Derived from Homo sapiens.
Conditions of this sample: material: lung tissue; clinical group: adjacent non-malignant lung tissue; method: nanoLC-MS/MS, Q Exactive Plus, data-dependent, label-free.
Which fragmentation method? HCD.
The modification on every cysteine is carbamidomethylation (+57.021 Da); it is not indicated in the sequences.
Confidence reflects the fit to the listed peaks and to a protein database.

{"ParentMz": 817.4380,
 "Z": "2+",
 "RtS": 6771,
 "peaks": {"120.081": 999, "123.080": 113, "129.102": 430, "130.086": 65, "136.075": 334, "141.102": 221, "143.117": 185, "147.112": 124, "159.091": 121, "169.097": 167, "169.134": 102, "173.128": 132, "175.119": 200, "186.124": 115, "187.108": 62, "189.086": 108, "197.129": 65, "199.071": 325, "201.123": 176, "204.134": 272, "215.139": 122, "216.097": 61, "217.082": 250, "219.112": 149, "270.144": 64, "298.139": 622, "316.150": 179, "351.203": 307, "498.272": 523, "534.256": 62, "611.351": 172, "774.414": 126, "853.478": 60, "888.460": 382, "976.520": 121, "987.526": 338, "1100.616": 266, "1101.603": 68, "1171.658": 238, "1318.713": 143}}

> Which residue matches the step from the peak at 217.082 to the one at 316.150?
The gap equals 99.068 and corresponds to valine (V), which has a residue mass of 99.068.

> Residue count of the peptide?
It has 14 residues.

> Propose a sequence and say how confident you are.
DTVFALVNYIFFKG
P(correct): 0.99

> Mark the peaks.
mz,ion
120.08,immonium F
136.08,immonium Y
173.13,TV-CO internal
186.12,y2-H2O
187.11,y2-NH3
189.09,a2
199.07,b2-H2O
201.12,TV internal
204.13,y2
217.08,b2
219.11,FA internal
298.14,b3-H2O
316.15,b3
351.20,y3
498.27,y4
534.26,b5
611.35,y5
774.41,y6
888.46,y7
987.53,y8
1100.62,y9
1171.66,y10
1318.71,y11